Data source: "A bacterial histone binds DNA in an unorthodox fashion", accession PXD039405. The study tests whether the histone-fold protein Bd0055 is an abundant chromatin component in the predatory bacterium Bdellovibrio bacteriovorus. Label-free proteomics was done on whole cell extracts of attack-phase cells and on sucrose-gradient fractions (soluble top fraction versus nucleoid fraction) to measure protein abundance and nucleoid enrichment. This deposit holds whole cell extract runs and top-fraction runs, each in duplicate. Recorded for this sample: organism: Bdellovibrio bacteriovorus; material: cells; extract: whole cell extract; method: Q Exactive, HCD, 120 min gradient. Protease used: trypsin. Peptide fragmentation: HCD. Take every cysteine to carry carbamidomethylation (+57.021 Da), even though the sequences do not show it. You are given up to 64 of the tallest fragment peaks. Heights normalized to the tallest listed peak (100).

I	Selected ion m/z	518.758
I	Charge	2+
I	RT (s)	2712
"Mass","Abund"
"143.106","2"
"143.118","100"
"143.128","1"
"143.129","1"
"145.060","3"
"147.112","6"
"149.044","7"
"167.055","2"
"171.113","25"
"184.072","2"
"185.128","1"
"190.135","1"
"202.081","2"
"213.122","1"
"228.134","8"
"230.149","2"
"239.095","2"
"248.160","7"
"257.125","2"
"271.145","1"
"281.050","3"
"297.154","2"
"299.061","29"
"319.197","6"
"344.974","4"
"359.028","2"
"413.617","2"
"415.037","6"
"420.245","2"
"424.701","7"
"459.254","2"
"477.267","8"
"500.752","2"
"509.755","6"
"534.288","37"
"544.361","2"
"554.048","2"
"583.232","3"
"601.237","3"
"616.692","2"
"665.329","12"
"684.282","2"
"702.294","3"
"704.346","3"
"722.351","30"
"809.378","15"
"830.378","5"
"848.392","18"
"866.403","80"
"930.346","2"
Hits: {"GIGSGMGGTATK": "near certain, 99%"}
Chemical formula: C41H73N13O16S; Calculated monoisotopic mass: 1035.5019 Da; Explained intensity: 80%; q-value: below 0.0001; Species: Bdellovibrio bacteriovorus; Measured neutral mass: 1035.501 Da; Residues the ladder does not order: G1-I2
Fragment assignments:
143.118	a2
145.060	GS internal
147.112	y1
171.113	b2
184.072	GSG-H2O internal
202.081	GSG internal
228.134	b3
230.149	y2-H2O
248.160	y2
297.154	b4-H2O
319.197	y3
420.245	y4
424.701	y10-H2O^2
459.254	y5-H2O
477.267	y5
509.755	p-H2O^2
534.288	y6
665.329	y7
722.351	y8
809.378	y9
848.392	y10-H2O
866.403	y10